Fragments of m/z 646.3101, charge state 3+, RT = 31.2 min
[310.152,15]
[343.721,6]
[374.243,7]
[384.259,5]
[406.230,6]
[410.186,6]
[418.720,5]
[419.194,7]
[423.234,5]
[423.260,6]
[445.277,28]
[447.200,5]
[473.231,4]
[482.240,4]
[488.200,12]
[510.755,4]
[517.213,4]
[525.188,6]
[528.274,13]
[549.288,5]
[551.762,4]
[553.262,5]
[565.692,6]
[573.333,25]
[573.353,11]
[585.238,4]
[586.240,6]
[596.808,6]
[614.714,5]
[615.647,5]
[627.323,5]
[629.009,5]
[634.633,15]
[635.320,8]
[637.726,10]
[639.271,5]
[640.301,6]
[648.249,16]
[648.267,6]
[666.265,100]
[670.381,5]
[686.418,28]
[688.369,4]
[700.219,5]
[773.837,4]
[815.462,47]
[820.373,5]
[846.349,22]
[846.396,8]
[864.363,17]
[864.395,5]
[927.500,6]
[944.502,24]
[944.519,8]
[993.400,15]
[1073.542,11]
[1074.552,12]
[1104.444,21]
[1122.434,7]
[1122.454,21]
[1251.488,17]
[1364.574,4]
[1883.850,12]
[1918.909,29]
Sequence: HATIY(+79.97)PTEEELQAVQK
Probability: 99%
Calculated monoisotopic mass: 1935.8979 Da; Intensity explained: 63%; Cleavages seen: 10 of 15; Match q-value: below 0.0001; From protein: Zinc finger RNA-binding protein (ZFR, Q96KR1); Stretches of unproven order: H1-T3, P6-T7, V14-K16
What each peak is:
374.243 y(3) +VQK
445.277 y(4) +A
573.333 y(5) +Q
686.418 y(6) +L
815.462 y(7) +E
944.502 y(8) +E
1073.542 y(9) +E
310.152 b(3) +HAT
423.234 b(4) +I
666.265 b(5) +Y(+79.97)
864.363 b(7) +PT
993.400 b(8) +E
1122.454 b(9) +E
1251.488 b(10) +E
1364.574 b(11) +L
528.274 y(9)-H2O++
627.323 y(11)-H2O++
648.249 b(5)-H2O
846.349 b(7)-H2O
488.200 b(8)-H2O++
1104.444 b(9)-H2O
640.301 prec-H2O+++
1074.552 y(9) isotope

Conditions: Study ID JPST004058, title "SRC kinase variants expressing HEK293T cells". Species: Homo sapiens. Sample conditions: strain: HEK293T; material: cell lysate; extract: TiO2 phosphopeptide enrichment. Proteolytic enzyme: trypsin.